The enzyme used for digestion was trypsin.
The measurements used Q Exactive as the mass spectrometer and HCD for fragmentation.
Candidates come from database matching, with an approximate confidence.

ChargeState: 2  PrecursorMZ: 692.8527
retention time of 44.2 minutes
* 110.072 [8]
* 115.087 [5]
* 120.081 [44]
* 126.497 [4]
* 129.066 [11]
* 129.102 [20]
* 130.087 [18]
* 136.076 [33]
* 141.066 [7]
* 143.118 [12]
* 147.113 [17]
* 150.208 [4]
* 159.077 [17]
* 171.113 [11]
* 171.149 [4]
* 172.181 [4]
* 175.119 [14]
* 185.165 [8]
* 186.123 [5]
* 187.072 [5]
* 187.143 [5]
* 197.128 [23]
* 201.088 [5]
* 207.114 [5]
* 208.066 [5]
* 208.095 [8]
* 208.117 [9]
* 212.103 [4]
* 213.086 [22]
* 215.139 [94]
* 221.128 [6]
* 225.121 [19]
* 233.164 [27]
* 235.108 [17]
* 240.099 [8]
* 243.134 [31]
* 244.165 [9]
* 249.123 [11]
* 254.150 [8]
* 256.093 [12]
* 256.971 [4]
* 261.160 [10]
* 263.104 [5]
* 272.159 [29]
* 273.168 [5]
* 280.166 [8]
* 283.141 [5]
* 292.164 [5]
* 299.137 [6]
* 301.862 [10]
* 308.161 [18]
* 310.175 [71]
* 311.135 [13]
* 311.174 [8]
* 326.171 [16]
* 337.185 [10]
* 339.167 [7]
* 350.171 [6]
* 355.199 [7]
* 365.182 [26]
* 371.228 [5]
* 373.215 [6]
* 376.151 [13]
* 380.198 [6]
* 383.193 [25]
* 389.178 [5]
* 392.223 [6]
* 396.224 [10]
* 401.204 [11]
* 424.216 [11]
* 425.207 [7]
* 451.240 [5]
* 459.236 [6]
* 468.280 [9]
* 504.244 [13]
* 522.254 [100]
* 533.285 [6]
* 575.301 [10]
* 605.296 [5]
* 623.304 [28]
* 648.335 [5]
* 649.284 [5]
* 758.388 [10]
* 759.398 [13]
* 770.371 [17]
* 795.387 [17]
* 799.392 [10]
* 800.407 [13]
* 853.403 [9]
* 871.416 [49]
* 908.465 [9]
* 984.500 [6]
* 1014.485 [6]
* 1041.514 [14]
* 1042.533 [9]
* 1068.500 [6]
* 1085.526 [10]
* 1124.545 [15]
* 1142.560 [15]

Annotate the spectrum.
ion	m/z
y1	147.113
y2	310.175
y3	425.207
y4	522.254
y5	623.304
y6	770.371
y7	871.416
y8	984.500
y9	1041.514
y10	1142.560
b2	243.134
b4	401.204
y1-H2O	129.102
y1-NH3	130.087
y2-H2O	292.164
y4-H2O	504.244
y5-H2O	605.296
y7-H2O	853.403
y10-H2O	1124.545
b2-H2O	225.121
b3-H2O	326.171
b4-H2O	383.193
a2	215.139
int(TG-H2O)	141.066
int(GI-CO)	143.118
int(TG)	159.077
int(GI)	171.113
int(PD)	213.086
int(TF-CO)	221.128
int(TF)	249.123
int(LTG-H2O)	254.150
int(LTG)	272.159
int(TFT)	350.171
int(PDY)	376.151
immonium F	120.081
immonium Y	136.076

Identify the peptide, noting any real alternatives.
ELTGITFTPDYK
ID confidence: 99%

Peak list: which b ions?
b2 and b4.

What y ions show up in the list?
y1, y2, y3, y4, y5, y6, y7, y8, y9 and y10.

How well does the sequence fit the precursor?
The expected m/z is 692.8534, making the error -1.0 ppm.